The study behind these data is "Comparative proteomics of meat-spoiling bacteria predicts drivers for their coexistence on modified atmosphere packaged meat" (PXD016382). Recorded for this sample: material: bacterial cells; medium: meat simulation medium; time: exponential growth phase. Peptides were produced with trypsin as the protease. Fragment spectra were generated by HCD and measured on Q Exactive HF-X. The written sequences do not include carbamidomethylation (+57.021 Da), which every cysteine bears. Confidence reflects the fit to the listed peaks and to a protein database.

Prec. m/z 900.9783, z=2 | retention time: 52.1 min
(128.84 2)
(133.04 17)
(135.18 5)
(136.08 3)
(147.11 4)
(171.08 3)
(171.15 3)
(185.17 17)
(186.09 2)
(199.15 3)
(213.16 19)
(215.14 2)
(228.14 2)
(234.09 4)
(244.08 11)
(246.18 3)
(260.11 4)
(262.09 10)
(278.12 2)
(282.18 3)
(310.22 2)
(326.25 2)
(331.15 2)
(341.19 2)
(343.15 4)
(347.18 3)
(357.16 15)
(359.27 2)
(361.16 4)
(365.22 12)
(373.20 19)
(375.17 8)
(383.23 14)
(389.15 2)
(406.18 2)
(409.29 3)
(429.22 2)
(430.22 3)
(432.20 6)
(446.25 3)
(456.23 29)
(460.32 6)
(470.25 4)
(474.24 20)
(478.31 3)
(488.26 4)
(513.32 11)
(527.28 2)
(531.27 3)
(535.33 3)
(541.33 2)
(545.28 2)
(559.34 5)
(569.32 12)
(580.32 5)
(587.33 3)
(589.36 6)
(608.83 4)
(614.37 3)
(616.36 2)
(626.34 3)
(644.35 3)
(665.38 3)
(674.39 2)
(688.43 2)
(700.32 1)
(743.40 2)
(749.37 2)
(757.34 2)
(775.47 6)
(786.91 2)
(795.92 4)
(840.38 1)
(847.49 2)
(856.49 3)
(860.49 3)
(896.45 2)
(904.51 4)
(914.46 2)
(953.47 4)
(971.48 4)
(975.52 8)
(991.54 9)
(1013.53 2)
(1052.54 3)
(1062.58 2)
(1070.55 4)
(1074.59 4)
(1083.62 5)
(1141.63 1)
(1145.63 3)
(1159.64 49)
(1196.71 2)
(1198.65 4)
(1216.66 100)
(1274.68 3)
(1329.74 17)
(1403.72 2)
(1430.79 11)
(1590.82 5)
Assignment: VIGQEEAVDSVTDAVIR (probable, 90%)
Formula: C76H129N21O29; Theoretical neutral mass: 1799.9265 Da; Precursor error: +8.6 ppm; Bonds covered: 8 of 16; Protein: Chaperone protein ClpB (clpB, A0AAW9JUB3); Organism: Carnobacterium maltaromaticum; Neutral mass: 1799.942 Da; Stretches of unproven order: V1-I2, G3-Q4, S10-V11, T12-R17
Peak assignments:
| m/z | ion |
|---|---|
| 674.39 | y6 |
| 860.49 | y8 |
| 975.52 | y9 |
| 488.26 | y9++ |
| 1074.59 | y10 |
| 1145.63 | y11 |
| 1274.68 | y12 |
| 1403.72 | y13 |
| 213.16 | b2 |
| 185.17 | a2 |
Likely co-fragmented peptide: VVYNQINLLETPPTAK (2+, m/z 900.51): y1 147.11, b2 199.15, y7 743.40, y8 856.49, y10 1083.62, y11 1196.71